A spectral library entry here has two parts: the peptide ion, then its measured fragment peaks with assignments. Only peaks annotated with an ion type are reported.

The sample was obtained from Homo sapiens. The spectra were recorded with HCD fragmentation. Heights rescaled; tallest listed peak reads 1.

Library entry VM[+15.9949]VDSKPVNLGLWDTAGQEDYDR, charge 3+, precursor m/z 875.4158
159.091|0.59 (W immonium)
175.119|0.37 (y1)
216.134|0.11 (int SK)
247.111|0.70 (b2)
311.172|0.09 (int PVN)
346.180|0.15 (b3)
453.208|0.28 (y3)
461.208|0.13 (b4)
481.276|0.08 (int PVNLG)
568.239|0.18 (y4)
570.293|0.11 (b11-NH3++)
578.808|0.14 (b11++)
594.362|0.09 (int PVNLGL)
676.345|0.15 (b6)
697.276|0.21 (y5)
777.396|0.09 (b14-NH3++)
808.320|0.09 (y6-NH3)
825.342|0.15 (y6)
865.335|0.07 (y7-NH3)
882.358|1.00 (y7)
953.392|0.56 (y8)
1054.442|0.66 (y9)
1151.475|0.19 (y10-H2O)
1156.619|0.09 (b11)
1169.468|0.87 (y10)
1269.703|0.17 (b12)
1337.551|0.07 (y11-H2O)
1355.549|0.62 (y11)
1525.658|0.25 (y13)
Conf.: confident

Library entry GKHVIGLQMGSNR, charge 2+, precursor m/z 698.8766
110.071|0.46 (H immonium)
168.113|0.07 (b2-H2O)
175.119|0.12 (y1)
186.123|0.11 (b2)
209.140|0.43 (int HV-CO)
237.135|0.39 (int HV)
272.135|0.04 (y2-NH3)
295.186|0.04 (a3)
305.172|0.32 (b3-H2O)
323.183|0.21 (b3)
350.217|0.06 (int HVI)
394.256|0.10 (a4)
404.240|0.10 (b4-H2O)
405.226|0.07 (b4-NH3)
422.250|0.29 (b4)
433.215|0.07 (y4)
535.335|0.08 (b5)
564.258|0.11 (y5)
692.317|0.10 (y6)
862.419|0.76 (y8)
958.481|0.06 (y9-NH3)
975.503|1.00 (y9)
1074.572|0.52 (y10)
1211.635|0.09 (y11)
Conf.: confident

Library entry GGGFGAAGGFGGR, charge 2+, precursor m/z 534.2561
115.051|0.04 (b2)
120.082|0.46 (F immonium)
129.067|0.04 (int GA)
172.072|0.06 (b3)
175.121|0.06 (y1)
177.103|0.11 (int GF-CO)
205.098|0.07 (int GF)
262.120|0.06 (int GGF)
272.137|0.05 (y3-NH3)
289.164|0.07 (y3)
291.147|0.30 (a4)
319.142|0.04 (b4)
348.167|0.09 (a5)
376.162|0.04 (b5)
419.205|0.16 (y4-NH3)
429.191|0.12 (b6-H2O)
436.232|0.05 (y4)
447.201|0.06 (b6)
493.255|0.11 (y5)
500.224|0.08 (b7-H2O)
525.249|0.08 (parent-H2O++)
550.276|0.64 (y6)
621.313|0.80 (y7)
692.351|0.33 (y8)
749.373|1.00 (y9)
Conf.: confident

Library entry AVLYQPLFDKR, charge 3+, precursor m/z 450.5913
101.071|0.21 (Q immonium)
120.081|0.06 (F immonium)
136.076|0.42 (Y immonium)
143.118|1.00 (a2)
171.113|0.34 (b2)
175.119|0.14 (y1)
185.165|0.03 (int VL-CO)
213.159|0.02 (int VL)
249.160|0.29 (int LY-CO)
277.155|0.12 (int LY)
292.129|0.16 (int YQ)
303.214|0.41 (y2)
376.184|0.02 (int LFD)
388.226|0.16 (y6++)
405.211|0.08 (int LYQ)
418.239|0.03 (y3)
443.249|0.19 (y7-H2O++)
443.743|0.30 (y7-NH3++)
473.240|0.05 (int PLFD)
533.791|0.02 (y8++)
534.288|0.03 (y8++ isotope)
565.306|0.03 (y4)
590.328|0.07 (y9++)
678.383|0.02 (y5)
775.446|0.80 (y6)
886.471|0.06 (y7-NH3)
903.508|0.12 (y7)
Conf.: confident